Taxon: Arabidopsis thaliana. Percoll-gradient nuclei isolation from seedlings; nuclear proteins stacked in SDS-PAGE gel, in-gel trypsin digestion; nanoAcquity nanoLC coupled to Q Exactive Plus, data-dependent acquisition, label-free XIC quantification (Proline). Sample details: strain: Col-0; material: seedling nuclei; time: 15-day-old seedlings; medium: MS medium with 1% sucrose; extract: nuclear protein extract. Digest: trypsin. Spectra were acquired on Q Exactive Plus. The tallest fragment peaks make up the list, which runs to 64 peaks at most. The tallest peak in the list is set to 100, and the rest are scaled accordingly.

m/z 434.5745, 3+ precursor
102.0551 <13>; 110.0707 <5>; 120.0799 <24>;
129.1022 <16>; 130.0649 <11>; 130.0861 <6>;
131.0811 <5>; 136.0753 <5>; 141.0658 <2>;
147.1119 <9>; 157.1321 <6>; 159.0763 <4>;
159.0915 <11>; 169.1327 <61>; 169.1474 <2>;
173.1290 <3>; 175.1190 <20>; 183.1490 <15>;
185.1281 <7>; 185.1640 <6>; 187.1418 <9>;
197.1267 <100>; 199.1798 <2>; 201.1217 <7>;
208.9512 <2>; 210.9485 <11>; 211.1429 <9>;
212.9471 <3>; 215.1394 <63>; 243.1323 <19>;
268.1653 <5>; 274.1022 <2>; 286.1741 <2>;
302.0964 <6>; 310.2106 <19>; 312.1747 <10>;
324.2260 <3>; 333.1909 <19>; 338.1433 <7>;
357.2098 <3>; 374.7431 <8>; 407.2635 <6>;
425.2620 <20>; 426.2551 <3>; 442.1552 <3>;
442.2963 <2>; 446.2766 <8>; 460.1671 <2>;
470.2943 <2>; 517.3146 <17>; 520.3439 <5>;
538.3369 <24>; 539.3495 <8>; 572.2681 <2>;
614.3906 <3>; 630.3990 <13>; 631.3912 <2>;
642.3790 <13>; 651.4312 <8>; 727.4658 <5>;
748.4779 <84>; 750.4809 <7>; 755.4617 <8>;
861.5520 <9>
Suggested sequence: ISADEGVLALWK, 90%
Formula: C60H96N14O18
Precursor error: -0.8 ppm
Backbone bonds with an ion: 6 of 11
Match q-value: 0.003
Observed mass: 1300.702 Da
Order not fixed by the main ion series: I1-S2, A3-V7
Marked peaks:
102.0551 <13> <Imm-E>; 110.0707 <5> <?>; 120.0799 <24> <?>;
129.1022 <16> <y_1-H2O>; 130.0649 <11> <?>; 130.0861 <6> <y_1-NH3>;
131.0811 <5> <?>; 136.0753 <5> <?>; 141.0658 <2> <?>;
147.1119 <9> <y_1>; 157.1321 <6> <?>; 159.0763 <4> <?>;
159.0915 <11> <Imm-W>; 169.1327 <61> <?>; 169.1474 <2> <?>;
173.1290 <3> <a_2>; 175.1190 <20> <?>; 183.1490 <15> <?>;
185.1281 <7> <?>; 185.1640 <6> <?>; 187.1418 <9> <?>;
197.1267 <100> <?>; 199.1798 <2> <?>; 201.1217 <7> <b_2>;
208.9512 <2> <?>; 210.9485 <11> <?>; 211.1429 <9> <?>;
212.9471 <3> <?>; 215.1394 <63> <?>; 243.1323 <19> <?>;
268.1653 <5> <?>; 274.1022 <2> <?>; 286.1741 <2> <?>;
302.0964 <6> <?>; 310.2106 <19> <?>; 312.1747 <10> <?>;
324.2260 <3> <?>; 333.1909 <19> <y_2>; 338.1433 <7> <?>;
357.2098 <3> <?>; 374.7431 <8> <?>; 407.2635 <6> <?>;
425.2620 <20> <?>; 426.2551 <3> <?>; 442.1552 <3> <?>;
442.2963 <2> <?>; 446.2766 <8> <y_3>; 460.1671 <2> <?>;
470.2943 <2> <?>; 517.3146 <17> <y_4>; 520.3439 <5> <?>;
538.3369 <24> <?>; 539.3495 <8> <?>; 572.2681 <2> <?>;
614.3906 <3> <?>; 630.3990 <13> <y_5>; 631.3912 <2> <?>;
642.3790 <13> <?>; 651.4312 <8> <?>; 727.4658 <5> <?>;
748.4779 <84> <?>; 750.4809 <7> <?>; 755.4617 <8> <?>;
861.5520 <9> <?>